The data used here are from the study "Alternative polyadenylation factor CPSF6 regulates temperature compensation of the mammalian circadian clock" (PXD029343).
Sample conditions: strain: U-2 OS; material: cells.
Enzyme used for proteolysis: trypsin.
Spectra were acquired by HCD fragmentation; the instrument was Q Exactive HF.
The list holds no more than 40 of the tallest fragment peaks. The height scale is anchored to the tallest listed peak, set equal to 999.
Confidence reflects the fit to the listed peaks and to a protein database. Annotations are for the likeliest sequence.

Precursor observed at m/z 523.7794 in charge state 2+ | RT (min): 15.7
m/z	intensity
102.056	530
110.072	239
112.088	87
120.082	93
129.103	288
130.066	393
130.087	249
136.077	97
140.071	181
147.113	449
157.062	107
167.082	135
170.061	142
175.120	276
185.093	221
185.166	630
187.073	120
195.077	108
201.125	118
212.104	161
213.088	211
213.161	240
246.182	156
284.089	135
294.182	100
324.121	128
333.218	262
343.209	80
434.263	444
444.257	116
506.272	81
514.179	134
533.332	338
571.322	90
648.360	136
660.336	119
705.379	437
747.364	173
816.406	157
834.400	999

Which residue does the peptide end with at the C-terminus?
That is arginine (R).

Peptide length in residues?
Its length is 10 residues.

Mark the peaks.
102.056 [immonium E]; 112.088 [immonium R-NH3]; 175.120 [y1]; 185.166 [a2]; 213.161 [b2]; 343.209 [y3]; 444.257 [y4]; 660.336 [y6]; 747.364 [y7]; 834.400 [y8]

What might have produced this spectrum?
  VLSSSETPAR, 99%

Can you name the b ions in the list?
b2.

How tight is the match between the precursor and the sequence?
Computed m/z 523.7775, giving +3.7 ppm error.

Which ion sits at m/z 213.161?
For m/z 213.161, the assignment is b2: the first 2 residues (VL), charge 1+.